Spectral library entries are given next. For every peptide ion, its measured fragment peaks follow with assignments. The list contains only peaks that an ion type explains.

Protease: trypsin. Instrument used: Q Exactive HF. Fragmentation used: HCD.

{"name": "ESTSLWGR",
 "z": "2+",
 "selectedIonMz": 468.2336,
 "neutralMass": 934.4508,
 "mz_array": [74.06,84.05,86.10,102.06,158.09,159.09,175.12,189.09,199.07,217.08,232.14,300.12,351.19,387.15,401.19,418.22,531.31,618.33,719.38],
 "intensity_array": [19.9,14.0,22.7,9.8,3.9,11.3,19.3,16.6,13.1,2.6,49.0,4.0,2.6,2.9,4.8,100.0,37.5,35.4,15.8],
 "ion": ["imm(T)","imm(E-H2O)","imm(L/I)","a1","y1-NH3","imm(W)","y1","a2","b2-H2O","b2","y2","b3-H2O","y6-H2O(2+)","b4-H2O","y3-NH3","y3","y4","y5","y6"]}
Assignment confidence: 99%

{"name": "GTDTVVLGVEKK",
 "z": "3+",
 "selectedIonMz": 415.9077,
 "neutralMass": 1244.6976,
 "mz_array": [86.10,129.10,130.09,131.08,141.07,147.11,159.08,256.09,257.20,270.18,275.21,298.14,316.15,357.14,386.24,386.76,404.25,456.21,560.34,673.42,772.49],
 "intensity_array": [92.3,100.0,7.7,44.5,25.1,22.8,27.1,8.1,4.5,7.4,39.5,41.7,25.4,7.5,17.7,4.2,6.3,19.0,68.6,56.8,32.5],
 "ion": ["imm(L/I)","y1-H2O","y1-NH3","a2","b2-H2O","y1","b2","b3-H2O","y2-H2O","internal-VLG","y2","internal-DTV-H2O","internal-DTV","b4-H2O","y3-H2O","y7(2+)","y3","b5-H2O","y5","y6","y7"]}
Assignment confidence: 99%

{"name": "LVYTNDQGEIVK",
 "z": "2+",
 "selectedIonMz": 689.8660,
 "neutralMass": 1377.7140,
 "mz_array": [136.08,147.11,185.17,213.16,237.12,246.18,265.12,359.26,545.33,673.38,788.41,902.45,1003.51,1166.57],
 "intensity_array": [76.3,17.3,100.0,43.0,15.3,15.6,14.2,7.1,18.9,8.0,8.6,26.2,31.5,39.2],
 "ion": ["imm(Y)","y1","a2","b2","internal-YT-CO","y2","internal-YT","y3","y5","y6","y7","y8","y9","y10"]}
Assignment confidence: 99%